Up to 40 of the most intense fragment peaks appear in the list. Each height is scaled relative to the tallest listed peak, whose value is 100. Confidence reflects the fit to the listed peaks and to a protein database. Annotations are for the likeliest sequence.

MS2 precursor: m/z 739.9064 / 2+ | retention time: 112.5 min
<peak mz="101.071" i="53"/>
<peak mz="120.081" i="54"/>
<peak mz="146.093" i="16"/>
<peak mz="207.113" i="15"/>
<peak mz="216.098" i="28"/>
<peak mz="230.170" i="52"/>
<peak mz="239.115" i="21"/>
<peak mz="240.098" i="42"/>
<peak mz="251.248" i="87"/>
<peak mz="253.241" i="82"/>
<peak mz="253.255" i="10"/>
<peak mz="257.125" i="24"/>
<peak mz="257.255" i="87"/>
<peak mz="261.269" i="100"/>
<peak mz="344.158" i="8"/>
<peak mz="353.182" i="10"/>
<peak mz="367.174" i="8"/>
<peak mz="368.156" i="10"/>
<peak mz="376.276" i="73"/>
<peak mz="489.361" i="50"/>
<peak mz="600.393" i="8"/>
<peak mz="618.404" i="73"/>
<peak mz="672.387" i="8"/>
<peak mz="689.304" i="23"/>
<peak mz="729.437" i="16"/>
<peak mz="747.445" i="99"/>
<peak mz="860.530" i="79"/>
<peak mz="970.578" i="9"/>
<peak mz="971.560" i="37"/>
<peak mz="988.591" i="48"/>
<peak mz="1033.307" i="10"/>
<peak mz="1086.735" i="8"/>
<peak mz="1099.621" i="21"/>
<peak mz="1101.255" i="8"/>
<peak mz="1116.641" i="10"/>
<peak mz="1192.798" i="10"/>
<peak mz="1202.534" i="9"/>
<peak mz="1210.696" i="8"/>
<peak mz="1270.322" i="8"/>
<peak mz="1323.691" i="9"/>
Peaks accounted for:
- y1 +K(tmt), 376.276
- y2 +L, 489.361
- y3 +E, 618.404
- y4 +E, 747.445
- y5 +L, 860.530
- y6 +Q, 988.591
- y7 +Q, 1116.641
- y3-H2O, 600.393
- y4-H2O, 729.437
- y6-H2O, 970.578
- y6-NH3, 971.560
- y7-NH3, 1099.621
- a2, 207.113
- internal SQ, 216.098
- internal QQ, 257.125
- internal SQQ, 344.158
- Q immonium, 101.071
- F immonium, 120.081
- intact tag, 230.170
Suggested sequence: FSQQQLEELK(tmt), 99%
Monoisotopic mass: 1477.7979 Da; Mass error: +0.2 ppm; Share of listed intensity explained: 57%; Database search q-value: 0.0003; Order not fixed by the main ion series: F1-Q3

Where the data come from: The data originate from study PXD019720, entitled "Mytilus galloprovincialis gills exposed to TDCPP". This one is from Mytilus galloprovincialis. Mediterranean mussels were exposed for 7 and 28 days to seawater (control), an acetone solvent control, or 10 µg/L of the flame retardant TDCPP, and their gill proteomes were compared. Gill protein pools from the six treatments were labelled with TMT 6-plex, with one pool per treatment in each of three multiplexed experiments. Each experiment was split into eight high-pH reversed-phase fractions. Conditions of this sample: run type: fraction series; material: gills; mixed conditions: control, solvent control (acetone) and TDCPP 10 µg/L at 7 and 28 days; extract: high pH reversed-phase peptide fraction; fraction: fraction 3. The peptides result from digestion with trypsin. The instrument in this experiment was LTQ Orbitrap Elite.